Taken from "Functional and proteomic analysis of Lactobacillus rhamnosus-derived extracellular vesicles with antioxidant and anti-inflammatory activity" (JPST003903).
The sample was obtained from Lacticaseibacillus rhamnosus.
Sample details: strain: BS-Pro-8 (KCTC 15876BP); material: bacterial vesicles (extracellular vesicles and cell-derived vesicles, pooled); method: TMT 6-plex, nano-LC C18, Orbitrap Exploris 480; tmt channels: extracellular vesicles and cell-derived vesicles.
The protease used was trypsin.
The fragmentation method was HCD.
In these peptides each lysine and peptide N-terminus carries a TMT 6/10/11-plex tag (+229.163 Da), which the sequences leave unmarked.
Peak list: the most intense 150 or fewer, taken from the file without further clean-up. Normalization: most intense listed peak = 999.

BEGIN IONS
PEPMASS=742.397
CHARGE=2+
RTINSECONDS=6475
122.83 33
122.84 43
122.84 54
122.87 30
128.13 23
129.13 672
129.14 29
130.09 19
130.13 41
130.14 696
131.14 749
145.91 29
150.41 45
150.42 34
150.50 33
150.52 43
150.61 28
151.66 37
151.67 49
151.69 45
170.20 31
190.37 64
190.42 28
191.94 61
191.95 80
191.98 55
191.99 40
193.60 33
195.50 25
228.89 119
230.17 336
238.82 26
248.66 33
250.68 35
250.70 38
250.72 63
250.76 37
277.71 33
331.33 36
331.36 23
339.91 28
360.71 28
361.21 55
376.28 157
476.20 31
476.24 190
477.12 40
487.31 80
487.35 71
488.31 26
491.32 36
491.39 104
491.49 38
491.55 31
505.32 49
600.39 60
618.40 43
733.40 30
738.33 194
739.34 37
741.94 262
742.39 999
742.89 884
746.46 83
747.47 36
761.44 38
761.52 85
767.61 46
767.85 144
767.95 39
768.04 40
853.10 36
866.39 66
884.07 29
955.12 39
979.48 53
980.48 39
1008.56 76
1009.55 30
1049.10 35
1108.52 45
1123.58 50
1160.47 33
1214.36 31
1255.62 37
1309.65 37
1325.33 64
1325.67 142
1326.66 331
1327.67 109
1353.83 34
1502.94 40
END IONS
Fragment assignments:
376.28	y1 +K
505.32	y2 +E
618.40	y3 +L
746.46	y4 +Q
1008.56	y6 +FD
1123.58	y7 +D
361.21	b1 +M
476.24	b2 +D
738.33	b4 +FD
866.39	b5 +Q
979.48	b6 +L
1108.52	b7 +E
487.31	y2-H2O
600.39	y3-H2O
733.40	p-H2O(2+)
230.17	intact tag
128.13	reporter
129.13	reporter
129.14	reporter
130.13	reporter
130.14	reporter
131.14	reporter
488.31	y2-H2O 13C
739.34	b4 13C
747.47	y4 13C
980.48	b6 13C
Matches:
- MDFDQLEK | firm, 99%
Modifications: only the fixed ones; Calculated monoisotopic mass: 1482.7794 Da; Explained intensity: 42%; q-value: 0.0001; Precursor neutral mass: 1482.779 Da